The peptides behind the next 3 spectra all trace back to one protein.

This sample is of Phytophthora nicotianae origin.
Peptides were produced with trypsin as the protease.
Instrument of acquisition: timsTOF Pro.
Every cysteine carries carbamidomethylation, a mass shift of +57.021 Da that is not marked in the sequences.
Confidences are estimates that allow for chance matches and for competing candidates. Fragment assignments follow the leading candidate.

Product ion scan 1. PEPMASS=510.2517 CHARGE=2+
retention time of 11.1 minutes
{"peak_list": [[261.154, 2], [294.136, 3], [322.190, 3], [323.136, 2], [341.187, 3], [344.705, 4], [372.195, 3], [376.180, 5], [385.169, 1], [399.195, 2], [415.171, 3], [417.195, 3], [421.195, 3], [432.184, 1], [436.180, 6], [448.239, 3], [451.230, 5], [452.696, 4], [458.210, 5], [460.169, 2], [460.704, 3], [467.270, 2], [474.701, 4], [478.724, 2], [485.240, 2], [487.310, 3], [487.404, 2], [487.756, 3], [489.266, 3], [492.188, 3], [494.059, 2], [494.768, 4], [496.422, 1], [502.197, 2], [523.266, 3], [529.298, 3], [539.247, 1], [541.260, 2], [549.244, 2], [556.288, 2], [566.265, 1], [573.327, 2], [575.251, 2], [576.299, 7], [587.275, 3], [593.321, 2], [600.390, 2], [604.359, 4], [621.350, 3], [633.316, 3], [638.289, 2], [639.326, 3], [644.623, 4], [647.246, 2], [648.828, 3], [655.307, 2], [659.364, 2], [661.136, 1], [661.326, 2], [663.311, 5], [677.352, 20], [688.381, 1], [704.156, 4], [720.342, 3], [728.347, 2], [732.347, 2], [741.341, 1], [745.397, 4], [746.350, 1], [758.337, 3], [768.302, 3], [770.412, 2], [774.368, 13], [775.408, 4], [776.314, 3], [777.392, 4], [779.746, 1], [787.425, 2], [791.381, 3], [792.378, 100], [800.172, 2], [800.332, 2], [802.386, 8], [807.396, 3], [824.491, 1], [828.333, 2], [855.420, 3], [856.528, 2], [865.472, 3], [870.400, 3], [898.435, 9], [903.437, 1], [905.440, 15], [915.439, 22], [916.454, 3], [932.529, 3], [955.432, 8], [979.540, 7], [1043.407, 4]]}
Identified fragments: [(261.154, "y2+"), (376.180, "y3+"), (489.266, "y4+"), (576.299, "y5+"), (677.352, "y6+"), (792.378, "y7+"), (905.440, "y8+"), (774.368, "y7-H2O+"), (741.341, "b7-H2O+"), (417.195, "LDTS internal")]
Suggested sequence: NLDTSIDNK
P(correct): 99%

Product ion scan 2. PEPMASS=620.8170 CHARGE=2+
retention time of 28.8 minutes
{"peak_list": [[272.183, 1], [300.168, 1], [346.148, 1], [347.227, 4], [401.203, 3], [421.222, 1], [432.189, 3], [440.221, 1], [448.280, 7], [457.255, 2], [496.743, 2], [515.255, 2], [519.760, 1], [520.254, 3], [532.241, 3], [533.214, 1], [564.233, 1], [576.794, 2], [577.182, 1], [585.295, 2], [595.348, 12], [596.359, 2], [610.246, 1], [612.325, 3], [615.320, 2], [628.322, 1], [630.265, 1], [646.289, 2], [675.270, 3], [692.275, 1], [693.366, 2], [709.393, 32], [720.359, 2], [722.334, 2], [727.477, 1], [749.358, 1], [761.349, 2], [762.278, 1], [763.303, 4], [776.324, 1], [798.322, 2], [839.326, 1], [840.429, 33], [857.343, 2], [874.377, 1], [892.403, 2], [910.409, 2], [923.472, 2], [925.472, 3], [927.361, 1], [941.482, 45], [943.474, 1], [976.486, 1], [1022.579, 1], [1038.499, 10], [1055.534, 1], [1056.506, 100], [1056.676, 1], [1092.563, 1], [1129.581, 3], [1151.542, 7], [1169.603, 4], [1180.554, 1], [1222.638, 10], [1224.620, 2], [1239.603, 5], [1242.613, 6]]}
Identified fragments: [(347.227, "y3+"), (448.280, "y4+"), (595.348, "y5+"), (709.393, "y6+"), (840.429, "y7+"), (941.482, "y8+"), (1056.506, "y9+"), (1169.603, "y10+"), (585.295, "y10++"), (401.203, "b4+"), (532.241, "b5+"), (646.289, "b6+"), (923.472, "y8-H2O+"), (1038.499, "y9-H2O+"), (519.760, "y9-H2O++"), (576.794, "y10-NH3++"), (776.324, "b7-NH3+")]
Suggested sequence: ALDTMNFTSIK
P(correct): 99%

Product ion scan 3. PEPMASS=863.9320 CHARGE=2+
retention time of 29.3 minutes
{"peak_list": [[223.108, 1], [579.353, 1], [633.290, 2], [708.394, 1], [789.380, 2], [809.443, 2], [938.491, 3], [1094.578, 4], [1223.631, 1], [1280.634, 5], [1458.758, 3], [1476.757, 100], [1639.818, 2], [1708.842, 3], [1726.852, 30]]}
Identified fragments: [(579.353, "y5+"), (708.394, "y6+"), (809.443, "y7+"), (938.491, "y8+"), (1094.578, "y10+"), (1223.631, "y11+"), (1280.634, "y12+"), (1476.757, "y14+"), (1639.818, "y15+"), (633.290, "b6+"), (789.380, "b8+"), (1458.758, "y14-H2O+"), (223.108, "a2+"), (1726.852, "precursor+")]
Suggested sequence: SYPVGEGVETELYVGK
P(correct): 99%

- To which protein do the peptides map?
  Polyadenylate-binding protein (AM587_10014816, W2N959).

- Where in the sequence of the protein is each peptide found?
  ALDTMNFTSIK (102-112), NLDTSIDNK (139-147), SYPVGEGVETELYVGK (288-303).

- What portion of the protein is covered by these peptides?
  36/640 residues (6%).